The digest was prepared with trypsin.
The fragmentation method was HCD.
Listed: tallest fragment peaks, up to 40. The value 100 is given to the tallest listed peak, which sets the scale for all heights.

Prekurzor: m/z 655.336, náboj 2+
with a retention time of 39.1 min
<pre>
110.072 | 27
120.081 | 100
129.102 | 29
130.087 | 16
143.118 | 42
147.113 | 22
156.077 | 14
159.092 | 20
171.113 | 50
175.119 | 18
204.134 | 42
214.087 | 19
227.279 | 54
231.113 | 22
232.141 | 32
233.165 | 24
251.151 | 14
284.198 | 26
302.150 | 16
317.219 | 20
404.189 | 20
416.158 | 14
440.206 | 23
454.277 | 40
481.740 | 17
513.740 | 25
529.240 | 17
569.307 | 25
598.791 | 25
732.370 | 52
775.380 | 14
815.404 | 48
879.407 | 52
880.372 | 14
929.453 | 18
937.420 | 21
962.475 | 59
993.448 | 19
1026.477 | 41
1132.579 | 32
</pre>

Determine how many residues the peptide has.
11 amino acid residues.

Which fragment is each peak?
y1 at 147.11 | y2 at 204.13 | y3 at 317.22 | y4 at 454.28 | y5 at 569.31 | y6 at 732.37 | y7 at 879.41 | y7++ at 440.21 | y8 at 1026.48 | y8++ at 513.74 | y10++ at 598.79 | b2 at 171.11 | b3 at 284.20 | b8 at 993.45 | y1-H2O at 129.10 | y1-NH3 at 130.09 | y7-CH4SO at 815.40 | y8-CH4SO at 962.48 | y8-CH4SO++ at 481.74 | y10-CH4SO at 1132.58 | b8-CH4SO at 929.45 | a2 at 143.12 | int. HL at 251.15 | int. YDH at 416.16 | int. YDHL at 529.24 | H immonium at 110.07 | F immonium at 120.08

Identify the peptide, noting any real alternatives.
IGLFM(ox)YDHLGK (secure)

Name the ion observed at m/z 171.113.
m/z 171.113 = b2; the first 2 residues (IG), charge 1+.

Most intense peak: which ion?
The ion F immonium gives the peak at m/z 120.081; it corresponds to the immonium ion of phenylalanine.

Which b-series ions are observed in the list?
b2, b3 and b8.

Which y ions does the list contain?
y1, y2, y3, y4, y5, y6, y7, y8 and y10.